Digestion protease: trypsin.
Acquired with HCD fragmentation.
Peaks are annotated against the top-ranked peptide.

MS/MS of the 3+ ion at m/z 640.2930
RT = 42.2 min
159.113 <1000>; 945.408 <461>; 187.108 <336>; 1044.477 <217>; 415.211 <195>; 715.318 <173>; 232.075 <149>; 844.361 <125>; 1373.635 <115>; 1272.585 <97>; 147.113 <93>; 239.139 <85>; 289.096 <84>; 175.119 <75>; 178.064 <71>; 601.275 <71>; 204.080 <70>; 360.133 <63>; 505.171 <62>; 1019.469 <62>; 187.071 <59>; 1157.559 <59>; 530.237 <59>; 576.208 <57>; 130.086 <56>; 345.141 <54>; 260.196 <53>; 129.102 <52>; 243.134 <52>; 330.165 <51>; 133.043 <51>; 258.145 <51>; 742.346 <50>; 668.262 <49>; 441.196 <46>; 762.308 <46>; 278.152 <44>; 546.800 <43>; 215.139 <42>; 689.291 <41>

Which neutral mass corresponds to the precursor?
With 1.00728 as the proton mass, (m/z − 1.00728) × 3 = 1917.857 Da.

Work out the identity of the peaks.
* 147.11 = y(1)
* 278.15 = y(2)
* 415.21 = y(3)
* 530.24 = y(4)
* 601.28 = y(5)
* 715.32 = y(6)
* 844.36 = y(7)
* 945.41 = y(8)
* 1044.48 = y(9)
* 1157.56 = y(10)
* 1272.59 = y(11)
* 1373.64 = y(12)
* 187.11 = b(2)
* 258.15 = b(3)
* 762.31 = b(7)
* 129.10 = y(1)-18
* 130.09 = y(1)-17
* 742.35 = y(13)-18^2+
* 159.11 = a(2)
* 187.07 = AD internal
* 204.08 = AC[+57.0215]-28 internal
* 232.08 = AC[+57.0215] internal
* 289.10 = C[+57.0215]Q internal
* 330.17 = TDL internal
* 345.14 = QTD internal
* 360.13 = AC[+57.0215]Q internal
* 505.17 = C[+57.0215]QTD internal
* 133.04 = imm(C(cam))

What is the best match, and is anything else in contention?
SVAC[+57.0215]QTDLVTENADHMK
Confidence in the match: high

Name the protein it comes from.
Cortactin-binding protein 2 (CTTNBP2, Q8WZ74), residues 304 to 320.

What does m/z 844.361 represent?
Ion y(7) is the peak at m/z 844.361: the last 7 residues (ENADHMK), charge 1+.